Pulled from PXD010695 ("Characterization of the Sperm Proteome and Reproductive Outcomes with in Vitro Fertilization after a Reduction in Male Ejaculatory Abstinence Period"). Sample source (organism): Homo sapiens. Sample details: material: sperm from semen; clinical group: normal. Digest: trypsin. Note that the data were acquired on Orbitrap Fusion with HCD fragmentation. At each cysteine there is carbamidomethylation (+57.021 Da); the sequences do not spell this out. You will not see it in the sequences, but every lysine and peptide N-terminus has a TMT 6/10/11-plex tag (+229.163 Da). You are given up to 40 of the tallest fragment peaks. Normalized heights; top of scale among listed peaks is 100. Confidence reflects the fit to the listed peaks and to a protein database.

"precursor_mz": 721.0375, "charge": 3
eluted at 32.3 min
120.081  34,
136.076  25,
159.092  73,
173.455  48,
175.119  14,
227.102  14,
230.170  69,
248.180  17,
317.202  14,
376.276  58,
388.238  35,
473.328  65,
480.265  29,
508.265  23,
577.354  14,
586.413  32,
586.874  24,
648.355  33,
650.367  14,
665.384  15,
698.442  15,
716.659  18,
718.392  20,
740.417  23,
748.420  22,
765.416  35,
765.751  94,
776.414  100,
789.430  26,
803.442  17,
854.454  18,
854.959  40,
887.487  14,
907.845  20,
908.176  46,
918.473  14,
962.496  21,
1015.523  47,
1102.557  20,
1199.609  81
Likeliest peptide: SAPYQWPSPEAGIELMR, 0.99
Modified residues: only the fixed ones | Molecular formula: C95[13C]4H150N23[15N]O28S | Share of listed intensity explained: 48% | Backbone bonds with an ion: 11 of 16 | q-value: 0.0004 | Species: Homo sapiens | Neutral mass: 2160.091 Da
Peak annotations:
120.081  34 <unknown>,
136.076  25 <Y immonium>,
159.092  73 <W immonium>,
173.455  48 <unknown>,
175.119  14 <y1+>,
227.102  14 <int PE>,
230.170  69 <cleaved tag>,
248.180  17 <unknown>,
317.202  14 <b1+>,
376.276  58 <unknown>,
388.238  35 <b2+>,
473.328  65 <unknown>,
480.265  29 <unknown>,
508.265  23 <y9++>,
577.354  14 <unknown>,
586.413  32 <unknown>,
586.874  24 <unknown>,
648.355  33 <b4+>,
650.367  14 <unknown>,
665.384  15 <unknown>,
698.442  15 <unknown>,
716.659  18 <unknown>,
718.392  20 <y6+>,
740.417  23 <unknown>,
748.420  22 <a5+>,
765.416  35 <unknown>,
765.751  94 <unknown>,
776.414  100 <b5+>,
789.430  26 <y7+>,
803.442  17 <unknown>,
854.454  18 <unknown>,
854.959  40 <unknown>,
887.487  14 <unknown>,
907.845  20 <unknown>,
908.176  46 <unknown>,
918.473  14 <y8+>,
962.496  21 <b6+>,
1015.523  47 <y9+>,
1102.557  20 <y10+>,
1199.609  81 <y11+>